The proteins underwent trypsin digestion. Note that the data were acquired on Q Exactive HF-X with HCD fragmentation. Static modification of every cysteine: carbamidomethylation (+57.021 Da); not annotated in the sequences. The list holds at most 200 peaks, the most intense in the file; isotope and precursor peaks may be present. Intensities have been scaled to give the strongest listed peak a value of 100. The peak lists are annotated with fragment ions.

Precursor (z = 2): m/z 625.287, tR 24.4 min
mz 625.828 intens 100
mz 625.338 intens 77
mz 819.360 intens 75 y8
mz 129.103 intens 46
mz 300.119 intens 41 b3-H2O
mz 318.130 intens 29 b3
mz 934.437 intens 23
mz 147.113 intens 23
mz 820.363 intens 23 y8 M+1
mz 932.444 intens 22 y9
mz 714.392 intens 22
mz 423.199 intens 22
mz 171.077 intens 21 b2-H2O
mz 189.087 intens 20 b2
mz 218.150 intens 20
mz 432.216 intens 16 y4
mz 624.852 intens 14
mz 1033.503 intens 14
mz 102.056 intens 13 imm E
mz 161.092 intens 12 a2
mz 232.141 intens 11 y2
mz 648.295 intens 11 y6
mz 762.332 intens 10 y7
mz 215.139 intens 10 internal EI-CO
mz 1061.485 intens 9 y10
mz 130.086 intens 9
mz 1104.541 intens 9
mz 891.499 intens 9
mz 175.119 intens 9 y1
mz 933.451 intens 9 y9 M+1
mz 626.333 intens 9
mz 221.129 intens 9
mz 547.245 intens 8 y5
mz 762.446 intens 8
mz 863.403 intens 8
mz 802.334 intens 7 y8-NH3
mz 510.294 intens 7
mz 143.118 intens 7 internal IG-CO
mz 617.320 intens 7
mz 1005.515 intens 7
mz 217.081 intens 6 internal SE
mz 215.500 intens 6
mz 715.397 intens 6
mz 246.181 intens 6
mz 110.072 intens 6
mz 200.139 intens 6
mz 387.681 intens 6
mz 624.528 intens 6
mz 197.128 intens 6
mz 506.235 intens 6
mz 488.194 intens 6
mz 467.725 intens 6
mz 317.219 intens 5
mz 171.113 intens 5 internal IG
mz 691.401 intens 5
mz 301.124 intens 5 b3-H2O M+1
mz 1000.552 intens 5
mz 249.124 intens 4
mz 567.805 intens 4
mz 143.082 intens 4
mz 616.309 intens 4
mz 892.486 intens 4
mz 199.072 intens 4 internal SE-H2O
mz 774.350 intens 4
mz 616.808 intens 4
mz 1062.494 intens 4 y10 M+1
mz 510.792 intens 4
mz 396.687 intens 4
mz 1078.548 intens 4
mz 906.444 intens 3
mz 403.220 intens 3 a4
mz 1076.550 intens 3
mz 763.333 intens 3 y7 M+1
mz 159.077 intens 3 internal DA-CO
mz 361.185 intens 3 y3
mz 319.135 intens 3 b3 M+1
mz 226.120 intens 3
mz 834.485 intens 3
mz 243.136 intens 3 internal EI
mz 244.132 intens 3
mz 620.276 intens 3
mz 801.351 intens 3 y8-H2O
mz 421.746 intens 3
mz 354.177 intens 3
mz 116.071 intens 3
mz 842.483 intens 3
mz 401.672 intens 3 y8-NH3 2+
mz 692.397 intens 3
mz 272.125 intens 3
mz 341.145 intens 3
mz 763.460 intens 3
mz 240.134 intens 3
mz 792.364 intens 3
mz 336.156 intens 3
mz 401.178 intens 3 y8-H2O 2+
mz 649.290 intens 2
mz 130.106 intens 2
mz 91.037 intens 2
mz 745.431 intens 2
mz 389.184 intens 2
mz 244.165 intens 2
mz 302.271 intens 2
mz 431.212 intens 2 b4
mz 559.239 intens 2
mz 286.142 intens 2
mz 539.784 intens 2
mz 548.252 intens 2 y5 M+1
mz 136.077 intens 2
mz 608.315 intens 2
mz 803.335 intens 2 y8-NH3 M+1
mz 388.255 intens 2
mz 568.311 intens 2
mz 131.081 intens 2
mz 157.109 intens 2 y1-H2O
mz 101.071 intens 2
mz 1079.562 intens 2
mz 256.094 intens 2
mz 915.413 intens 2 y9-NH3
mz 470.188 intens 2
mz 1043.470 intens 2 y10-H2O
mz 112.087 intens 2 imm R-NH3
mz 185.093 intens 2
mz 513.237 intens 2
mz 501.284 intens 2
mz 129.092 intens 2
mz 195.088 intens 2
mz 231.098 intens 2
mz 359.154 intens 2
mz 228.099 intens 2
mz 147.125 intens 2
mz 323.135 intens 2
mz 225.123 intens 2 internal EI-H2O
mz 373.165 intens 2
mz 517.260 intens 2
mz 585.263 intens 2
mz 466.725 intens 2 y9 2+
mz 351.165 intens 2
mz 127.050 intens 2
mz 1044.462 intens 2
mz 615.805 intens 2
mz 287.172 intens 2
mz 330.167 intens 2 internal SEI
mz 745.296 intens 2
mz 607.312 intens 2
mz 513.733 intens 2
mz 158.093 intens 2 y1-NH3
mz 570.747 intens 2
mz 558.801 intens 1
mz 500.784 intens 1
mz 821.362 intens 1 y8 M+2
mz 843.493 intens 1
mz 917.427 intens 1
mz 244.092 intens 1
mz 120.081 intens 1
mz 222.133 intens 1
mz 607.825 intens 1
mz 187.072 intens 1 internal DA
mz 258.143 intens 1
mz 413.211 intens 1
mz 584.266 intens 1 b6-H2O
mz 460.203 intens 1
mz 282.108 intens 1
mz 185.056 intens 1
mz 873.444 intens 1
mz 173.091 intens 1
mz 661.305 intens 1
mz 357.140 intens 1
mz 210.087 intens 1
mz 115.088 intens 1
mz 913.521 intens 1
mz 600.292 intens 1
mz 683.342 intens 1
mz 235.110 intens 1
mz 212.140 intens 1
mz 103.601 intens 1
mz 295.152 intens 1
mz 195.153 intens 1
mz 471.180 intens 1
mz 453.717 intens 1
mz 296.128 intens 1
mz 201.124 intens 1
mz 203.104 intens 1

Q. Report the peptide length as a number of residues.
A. 12 residues.

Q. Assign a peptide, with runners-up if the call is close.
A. TSEIGNTDAEGR
How sure: 0.99
Apparently also in the isolation window: TFSAKPQSVQR (2+, m/z 624.84): 249.124 [b2], 336.156 [b3], 714.392 [y6], 842.483 [y7], 913.521 [y8], 1000.552 [y9]